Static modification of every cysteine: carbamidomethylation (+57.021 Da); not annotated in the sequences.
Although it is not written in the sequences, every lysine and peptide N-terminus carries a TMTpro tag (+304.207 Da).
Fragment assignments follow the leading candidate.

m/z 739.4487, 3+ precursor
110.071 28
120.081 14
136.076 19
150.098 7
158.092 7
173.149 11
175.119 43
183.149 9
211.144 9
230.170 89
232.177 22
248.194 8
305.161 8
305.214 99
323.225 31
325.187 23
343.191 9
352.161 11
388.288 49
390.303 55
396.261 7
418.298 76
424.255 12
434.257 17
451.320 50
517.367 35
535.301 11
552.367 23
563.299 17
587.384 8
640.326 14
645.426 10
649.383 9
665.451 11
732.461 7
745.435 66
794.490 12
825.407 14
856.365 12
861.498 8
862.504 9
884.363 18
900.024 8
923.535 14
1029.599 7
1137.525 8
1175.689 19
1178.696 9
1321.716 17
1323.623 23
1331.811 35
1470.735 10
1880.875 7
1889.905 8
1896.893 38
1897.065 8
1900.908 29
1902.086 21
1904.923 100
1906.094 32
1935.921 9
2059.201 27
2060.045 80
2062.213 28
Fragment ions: 451.320 [y1 +K], 552.367 [y2 +T], 665.451 [y3 +L], 794.490 [y4 +E], 923.535 [y5 +E], 900.024 [y10++], 418.298 [b1 +I], 517.367 [b2 +V], 645.426 [b3 +Q], 732.461 [b4 +S], 861.498 [b5 +E], 390.303 [a1], 649.383 [internal SEK], 305.214 [cleaved tag]
Sequence: IVQSEKEELTK (prob. 99%)
Calculated mass: 2215.3245 Da; Share of listed intensity explained: 27%; Bonds covered: 10 of 10; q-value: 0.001; Protein match: Golgin subfamily A member 4 (Golga4, Q91VW5); Location: 1097-1107; Organism: Mus musculus

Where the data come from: Material from Mus musculus was analysed. The sample: material: chondrocytes; extract: total protein (unenriched); fraction: 07. Protease: trypsin. The instrument was Orbitrap Fusion Lumos.